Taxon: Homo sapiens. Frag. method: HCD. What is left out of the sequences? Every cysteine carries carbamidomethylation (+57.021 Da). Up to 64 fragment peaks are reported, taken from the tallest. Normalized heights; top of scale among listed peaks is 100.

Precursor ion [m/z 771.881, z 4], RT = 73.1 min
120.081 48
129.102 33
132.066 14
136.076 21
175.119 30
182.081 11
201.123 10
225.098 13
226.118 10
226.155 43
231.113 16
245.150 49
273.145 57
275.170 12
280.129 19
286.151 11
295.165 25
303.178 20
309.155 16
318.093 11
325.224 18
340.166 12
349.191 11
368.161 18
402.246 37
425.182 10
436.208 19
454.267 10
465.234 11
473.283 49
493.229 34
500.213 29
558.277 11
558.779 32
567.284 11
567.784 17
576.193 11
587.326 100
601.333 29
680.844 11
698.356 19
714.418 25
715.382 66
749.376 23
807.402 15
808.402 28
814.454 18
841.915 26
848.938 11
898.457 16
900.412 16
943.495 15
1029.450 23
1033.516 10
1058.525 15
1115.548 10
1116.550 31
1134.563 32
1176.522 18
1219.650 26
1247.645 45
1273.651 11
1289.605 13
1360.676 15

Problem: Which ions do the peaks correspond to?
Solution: y1 +R (175.119), y2 +Q (303.178), y3 +V (402.246), y4 +A (473.283), y5 +N (587.326), y6 +Q (715.382), y7 +V (814.454), y8 +E (943.495), y9 +D (1058.525), y11 +SK (1273.651), y12 +S (1360.676), y12(2+) (680.844), y13(2+) +H (749.376), y15(2+) +NA (841.915), y16(2+) +L (898.457), b5 (576.193), b8 +PKV (900.412), b9 +E (1029.450), b10 +F (1176.522), b11 +L (1289.605), y2-NH3 (286.151), y6-NH3 (698.356), a2 (231.113), internal HS (225.098), internal PK (226.155), internal SDD (318.093), internal PKV (325.224), internal PKVE (454.267), internal PKVEF (601.333), internal PKVEFL (714.418), F immonium (120.081)

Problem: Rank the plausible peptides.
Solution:
  [Gln->pyro-Glu]-QFSDDPKVEFLLNAHSSKDEVQNAVQR (99%)